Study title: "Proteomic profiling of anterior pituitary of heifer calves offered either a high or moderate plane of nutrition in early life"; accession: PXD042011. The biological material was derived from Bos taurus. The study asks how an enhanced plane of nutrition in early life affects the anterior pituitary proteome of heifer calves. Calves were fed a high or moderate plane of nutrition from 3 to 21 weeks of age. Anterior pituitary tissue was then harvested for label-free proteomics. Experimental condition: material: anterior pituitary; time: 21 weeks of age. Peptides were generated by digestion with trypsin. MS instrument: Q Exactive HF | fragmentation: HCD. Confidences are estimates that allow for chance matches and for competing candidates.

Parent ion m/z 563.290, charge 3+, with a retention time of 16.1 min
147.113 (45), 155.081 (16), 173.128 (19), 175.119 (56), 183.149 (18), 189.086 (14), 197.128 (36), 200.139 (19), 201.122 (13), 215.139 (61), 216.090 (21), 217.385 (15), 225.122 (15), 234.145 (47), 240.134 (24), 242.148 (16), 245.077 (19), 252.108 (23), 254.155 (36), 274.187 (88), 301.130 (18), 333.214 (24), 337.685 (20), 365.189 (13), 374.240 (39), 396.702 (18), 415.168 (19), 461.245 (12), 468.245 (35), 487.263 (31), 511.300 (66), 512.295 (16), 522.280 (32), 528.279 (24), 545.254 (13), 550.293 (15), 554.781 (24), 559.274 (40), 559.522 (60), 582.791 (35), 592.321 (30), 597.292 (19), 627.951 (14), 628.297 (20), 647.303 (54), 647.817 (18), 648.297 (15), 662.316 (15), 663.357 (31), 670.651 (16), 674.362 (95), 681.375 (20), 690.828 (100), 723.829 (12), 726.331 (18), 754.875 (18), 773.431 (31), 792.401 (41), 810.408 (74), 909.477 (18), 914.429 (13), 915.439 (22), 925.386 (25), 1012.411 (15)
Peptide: (+57.02)-EAMRIGAEVYHNLK
Reliability: 35%
Close rivals: EAM(+57.02)RIGAEVYHNLK (15%); E(+57.02)AMRIGAEVYHNLK (10%); EAMRIGAE(+57.02)VYHNLK (5%)
Peak assignments (first sequence): y1 147.113, y5++ 337.685, y3 374.240, y8++ 487.263, y4 511.300, b4 545.254, y5 674.362, y6 773.431, b8 915.439